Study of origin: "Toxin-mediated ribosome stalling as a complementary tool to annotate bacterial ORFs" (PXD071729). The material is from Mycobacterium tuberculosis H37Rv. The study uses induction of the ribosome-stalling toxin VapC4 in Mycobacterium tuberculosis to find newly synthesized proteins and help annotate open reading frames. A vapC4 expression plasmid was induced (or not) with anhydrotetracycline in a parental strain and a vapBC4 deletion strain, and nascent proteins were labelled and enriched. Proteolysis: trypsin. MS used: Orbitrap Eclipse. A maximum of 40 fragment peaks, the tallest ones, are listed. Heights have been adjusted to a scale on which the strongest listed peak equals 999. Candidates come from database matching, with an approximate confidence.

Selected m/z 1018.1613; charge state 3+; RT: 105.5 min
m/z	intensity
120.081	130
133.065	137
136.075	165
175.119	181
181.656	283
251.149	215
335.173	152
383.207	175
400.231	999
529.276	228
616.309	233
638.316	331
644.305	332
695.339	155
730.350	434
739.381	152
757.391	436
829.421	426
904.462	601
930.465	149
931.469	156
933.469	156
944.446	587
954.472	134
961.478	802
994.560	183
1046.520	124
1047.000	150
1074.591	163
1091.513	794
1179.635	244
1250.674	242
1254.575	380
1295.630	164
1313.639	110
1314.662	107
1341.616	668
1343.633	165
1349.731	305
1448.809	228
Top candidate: HLTYEIFGPPGTVADISYFDVNSEPQR - 0.99
Mods: none | Error: +0.2 ppm | Intensity explained: 71% | Cleavages seen: 16 of 26 | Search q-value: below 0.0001 | Protein: Siderophore export accessory protein MmpS4 (mmpS4, P9WJS9) | Precursor neutral mass: 3051.462 Da
Fragment matches:
175.119 → y_1
400.231 → y_3
529.276 → y_4
616.309 → y_5
730.350 → y_6
829.421 → y_7
944.446 → y_8
1091.513 → y_9
1254.575 → y_10
1341.616 → y_11
1046.520 → y_19^2
251.149 → b_2
644.305 → b_5
757.391 → b_6
904.462 → b_7
961.478 → b_8
1313.639 → b_12
383.207 → y_3-NH3
739.381 → b_6-H2O
1295.630 → b_12-H2O
120.081 → imm F
136.075 → imm Y
Likely co-fragmented peptide: FGGIDVVVANAGIASYGSVLK (2+, m/z 1019.06): y_10 994.560, y_12 1179.635, y_13 1250.674, y_15 1448.809